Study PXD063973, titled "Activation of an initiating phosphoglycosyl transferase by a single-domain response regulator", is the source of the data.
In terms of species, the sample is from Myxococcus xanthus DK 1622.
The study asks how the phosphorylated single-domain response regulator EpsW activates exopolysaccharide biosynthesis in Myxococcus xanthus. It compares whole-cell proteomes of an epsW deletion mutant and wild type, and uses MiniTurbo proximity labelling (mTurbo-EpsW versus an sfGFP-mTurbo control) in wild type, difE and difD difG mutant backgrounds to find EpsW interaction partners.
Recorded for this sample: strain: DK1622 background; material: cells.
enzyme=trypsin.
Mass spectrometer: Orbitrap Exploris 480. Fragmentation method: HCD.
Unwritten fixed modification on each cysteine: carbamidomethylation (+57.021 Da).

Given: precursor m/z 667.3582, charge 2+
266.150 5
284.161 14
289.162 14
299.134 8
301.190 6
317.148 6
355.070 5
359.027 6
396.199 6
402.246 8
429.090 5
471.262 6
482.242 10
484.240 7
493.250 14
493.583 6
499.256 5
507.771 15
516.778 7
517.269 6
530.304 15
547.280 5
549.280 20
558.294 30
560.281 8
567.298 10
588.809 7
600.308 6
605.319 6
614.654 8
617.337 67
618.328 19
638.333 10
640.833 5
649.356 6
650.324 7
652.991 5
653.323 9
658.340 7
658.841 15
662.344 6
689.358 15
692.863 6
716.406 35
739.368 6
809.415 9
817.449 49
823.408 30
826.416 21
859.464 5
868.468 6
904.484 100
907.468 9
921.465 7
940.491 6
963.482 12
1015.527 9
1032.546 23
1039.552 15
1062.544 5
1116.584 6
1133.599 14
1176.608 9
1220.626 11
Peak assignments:
y2 +NR	289.162
y3 +L	402.246
y4 +Q	530.304
y5 +S	617.337
y6 +V	716.406
y7 +T	817.449
y8 +S	904.484
y9 +Q	1032.546
y9++	516.778
y10 +T	1133.599
y10++	567.298
y11 +S	1220.626
b5	517.269
y9-NH3	1015.527
y9-H2O++	507.771
y10-NH3	1116.584
y10-H2O++	558.294
b3-H2O	284.161
b5-H2O	499.256
b6-H2O	600.308
precursor-NH3++	658.841
internal-STQ-H2O	299.134
internal-STQ	317.148
What it could be:
1. LSTQSTVSQLNR (confident, 99%)
Modifications: none | Formula: C54H96N18O21 | Matched intensity: 56% | Backbone bonds with an ion: 10 of 11 | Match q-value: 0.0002 | Observed mass: 1332.702 Da | Specificity: one end was not made by the enzyme